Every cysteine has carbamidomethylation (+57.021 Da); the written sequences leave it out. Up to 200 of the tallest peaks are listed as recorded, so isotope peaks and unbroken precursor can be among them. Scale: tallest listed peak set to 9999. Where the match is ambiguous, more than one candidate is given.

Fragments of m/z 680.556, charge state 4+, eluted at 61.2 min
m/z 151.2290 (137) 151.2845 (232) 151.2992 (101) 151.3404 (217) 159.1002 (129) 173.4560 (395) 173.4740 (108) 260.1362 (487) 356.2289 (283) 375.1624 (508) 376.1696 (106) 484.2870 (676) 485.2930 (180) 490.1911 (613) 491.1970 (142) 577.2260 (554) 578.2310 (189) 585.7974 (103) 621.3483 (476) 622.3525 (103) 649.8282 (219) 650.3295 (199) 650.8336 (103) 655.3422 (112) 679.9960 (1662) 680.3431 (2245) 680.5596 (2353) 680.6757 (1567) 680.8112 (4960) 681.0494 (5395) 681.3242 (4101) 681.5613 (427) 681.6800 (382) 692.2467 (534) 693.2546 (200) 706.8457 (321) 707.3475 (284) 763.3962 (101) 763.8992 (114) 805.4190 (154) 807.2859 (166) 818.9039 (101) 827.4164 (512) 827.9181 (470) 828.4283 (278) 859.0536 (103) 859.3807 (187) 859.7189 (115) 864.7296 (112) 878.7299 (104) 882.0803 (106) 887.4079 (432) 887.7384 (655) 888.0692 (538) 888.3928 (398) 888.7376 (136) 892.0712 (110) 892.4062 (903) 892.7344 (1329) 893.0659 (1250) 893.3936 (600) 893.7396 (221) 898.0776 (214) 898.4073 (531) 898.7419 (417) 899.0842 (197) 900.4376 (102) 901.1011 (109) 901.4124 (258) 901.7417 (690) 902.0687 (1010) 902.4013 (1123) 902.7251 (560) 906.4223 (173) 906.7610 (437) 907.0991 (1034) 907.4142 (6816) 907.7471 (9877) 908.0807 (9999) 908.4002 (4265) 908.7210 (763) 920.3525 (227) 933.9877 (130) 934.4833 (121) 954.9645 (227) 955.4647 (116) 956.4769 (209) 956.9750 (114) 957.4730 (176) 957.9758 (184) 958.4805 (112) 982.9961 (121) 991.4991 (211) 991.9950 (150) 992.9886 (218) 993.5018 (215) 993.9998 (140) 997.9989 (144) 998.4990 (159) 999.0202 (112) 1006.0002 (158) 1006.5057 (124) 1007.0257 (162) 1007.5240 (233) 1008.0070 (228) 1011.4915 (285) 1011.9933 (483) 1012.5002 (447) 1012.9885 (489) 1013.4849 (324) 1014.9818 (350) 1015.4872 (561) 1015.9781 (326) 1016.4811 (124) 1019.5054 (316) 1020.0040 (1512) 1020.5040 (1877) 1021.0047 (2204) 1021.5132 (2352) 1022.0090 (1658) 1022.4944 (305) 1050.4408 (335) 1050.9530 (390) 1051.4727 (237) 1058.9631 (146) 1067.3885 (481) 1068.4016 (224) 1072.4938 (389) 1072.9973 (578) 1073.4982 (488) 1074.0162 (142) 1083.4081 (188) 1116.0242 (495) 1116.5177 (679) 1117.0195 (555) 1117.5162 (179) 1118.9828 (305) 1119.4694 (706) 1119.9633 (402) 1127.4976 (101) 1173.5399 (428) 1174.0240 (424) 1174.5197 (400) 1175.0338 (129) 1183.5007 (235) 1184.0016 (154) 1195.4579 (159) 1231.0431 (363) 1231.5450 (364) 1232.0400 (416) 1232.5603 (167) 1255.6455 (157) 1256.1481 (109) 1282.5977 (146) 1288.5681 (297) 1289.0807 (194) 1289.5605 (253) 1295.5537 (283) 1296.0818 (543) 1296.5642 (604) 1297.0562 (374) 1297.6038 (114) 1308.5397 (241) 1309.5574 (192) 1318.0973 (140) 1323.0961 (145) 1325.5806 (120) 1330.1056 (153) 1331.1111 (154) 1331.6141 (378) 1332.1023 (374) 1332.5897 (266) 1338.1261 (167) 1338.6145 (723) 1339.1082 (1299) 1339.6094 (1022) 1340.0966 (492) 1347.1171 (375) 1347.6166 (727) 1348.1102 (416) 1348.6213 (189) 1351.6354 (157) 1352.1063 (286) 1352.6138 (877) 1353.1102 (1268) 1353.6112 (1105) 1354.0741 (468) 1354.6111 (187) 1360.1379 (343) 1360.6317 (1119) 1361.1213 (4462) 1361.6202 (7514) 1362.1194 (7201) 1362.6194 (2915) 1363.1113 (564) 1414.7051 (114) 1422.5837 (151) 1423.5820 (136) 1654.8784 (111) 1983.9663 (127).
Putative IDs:
* AGIPQHHPPM(ox)AQNLQYPDDSDDEK (very high, 99%)
Modified residues: oxidation on M10
Chemical formula: C115H171N33O42S
Explained intensity: 16%
Backbone bonds with an ion: 16 of 23
Species: Mus musculus
Interpreted peaks: 920.3525 -> y_8; 1083.4081 -> y_9; 260.1362 -> z_2; 375.1624 -> z_3; 490.1911 -> z_4; 577.2260 -> z_5; 692.2467 -> z_6; 807.2859 -> z_7; 1067.3885 -> z_9; 1195.4579 -> z_10; 1308.5397 -> z_11; 1422.5837 -> z_12; 1050.4408 -> z_18++; 1118.9828 -> z_19++; 859.0536 -> z_22+++; 356.2289 -> c_4; 484.2870 -> c_5; 621.3483 -> c_6; 585.7974 -> c_11++; 649.8282 -> c_12++; 706.8457 -> c_13++; 763.3962 -> c_14++; 827.4164 -> c_15++; 1014.9818 -> c_18++; 1072.4938 -> c_19++; 1116.0242 -> c_20++; 1173.5399 -> c_21++; 1231.0431 -> c_22++; 1295.5537 -> c_23++; 376.1696 -> z_3+H; 491.1970 -> z_4+H; 578.2310 -> z_5+H; 693.2546 -> z_6+H; 1068.4016 -> z_9+H; 1423.5820 -> z_12+H; 680.5596 -> p++++; 485.2930 -> c_5 isotope; 622.3525 -> c_6 isotope; 650.3295 -> c_12++ isotope; 650.8336 -> c_12++ 2nd isotope; 680.8112 -> p++++ isotope; 707.3475 -> c_13++ isotope; 763.8992 -> c_14++ isotope; 827.9181 -> c_15++ isotope; 859.3807 -> z_22+++ isotope; 859.7189 -> z_22+++ 2nd isotope; 1015.4872 -> c_18++ isotope; 1072.9973 -> c_19++ isotope; 1073.4982 -> c_19++ 2nd isotope; 1116.5177 -> c_20++ isotope; 1117.0195 -> c_20++ 2nd isotope; 1117.5162 -> c_20++ 3rd isotope; 1231.5450 -> c_22++ isotope; 1232.0400 -> c_22++ 2nd isotope

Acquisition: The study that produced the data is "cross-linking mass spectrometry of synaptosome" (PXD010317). The sample was prepared from Mus musculus. The sample: run type: fraction series; strain: C57BL/6; material: hippocampus; extract: synaptosome fraction; treatment: DSSO cross-linking; fraction: SCX fraction 17. The protease here was trypsin. The mass spectrometer used was LTQ Orbitrap Elite, with ETD as the fragmentation method.